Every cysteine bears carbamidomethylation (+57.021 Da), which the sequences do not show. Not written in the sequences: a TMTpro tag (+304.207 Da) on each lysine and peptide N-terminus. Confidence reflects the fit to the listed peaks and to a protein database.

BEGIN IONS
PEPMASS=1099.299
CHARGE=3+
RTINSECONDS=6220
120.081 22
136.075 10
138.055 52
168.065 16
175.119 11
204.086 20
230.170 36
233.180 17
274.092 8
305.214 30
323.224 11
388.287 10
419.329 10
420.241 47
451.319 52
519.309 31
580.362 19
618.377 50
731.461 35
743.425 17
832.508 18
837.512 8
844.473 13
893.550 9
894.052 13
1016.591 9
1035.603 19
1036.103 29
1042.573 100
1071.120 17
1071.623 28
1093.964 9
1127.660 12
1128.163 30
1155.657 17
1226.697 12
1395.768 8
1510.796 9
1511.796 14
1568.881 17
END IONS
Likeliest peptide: no reliable match
Measured neutral mass: 3294.875 Da

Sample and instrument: Species: Homo sapiens. Digestion protease: trypsin. Fragmentation was carried out by HCD, with Orbitrap Exploris 480 as the instrument.